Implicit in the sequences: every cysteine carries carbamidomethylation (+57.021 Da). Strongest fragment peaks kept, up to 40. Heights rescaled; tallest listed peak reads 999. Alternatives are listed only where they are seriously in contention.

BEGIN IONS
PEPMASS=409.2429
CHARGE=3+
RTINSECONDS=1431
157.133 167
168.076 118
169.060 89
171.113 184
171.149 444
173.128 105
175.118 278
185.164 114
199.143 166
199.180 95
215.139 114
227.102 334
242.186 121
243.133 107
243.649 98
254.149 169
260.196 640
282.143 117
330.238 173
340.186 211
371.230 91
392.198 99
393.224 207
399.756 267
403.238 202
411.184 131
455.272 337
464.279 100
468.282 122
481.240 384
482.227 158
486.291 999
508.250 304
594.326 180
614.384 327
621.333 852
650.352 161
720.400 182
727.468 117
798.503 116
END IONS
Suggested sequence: QGLEALKPELK
Assignment confidence: confident
PTMs: none; Formula: C55H96N14O17; Share of listed intensity explained: 62%; Bond coverage: 6 of 10; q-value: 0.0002; Order taken from the database: Q1-L3, P8-E9, L10-K11
Interpreted peaks:
| m/z | ion |
|---|---|
| 168.076 | b2-H2O |
| 169.060 | b2-NH3 |
| 171.113 | int. GL |
| 215.139 | int. LE-CO |
| 227.102 | int. PE |
| 242.186 | y2-H2O |
| 243.133 | int. LE |
| 243.649 | y4++ |
| 260.196 | y2 |
| 282.143 | b3-NH3 |
| 340.186 | int. PEL |
| 371.230 | y3-H2O |
| 399.756 | y7++ |
| 403.238 | precursor-H2O+++ |
| 411.184 | b4-NH3 |
| 455.272 | y8-H2O++ |
| 464.279 | y8++ |
| 468.282 | y4-H2O |
| 481.240 | b5-H2O |
| 482.227 | b5-NH3 |
| 486.291 | y4 |
| 594.326 | b6-H2O |
| 614.384 | y5 |
| 727.468 | y6 |
| 798.503 | y7 |

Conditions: The material is from Nicotiana benthamiana. The sample: material: leaf; treatment: biotin labelling; time: 30 min; extract: streptavidin enrichment of biotinylated proteins. Digestion of the proteins employed trypsin. Spectra were acquired by HCD fragmentation; the instrument was Q Exactive.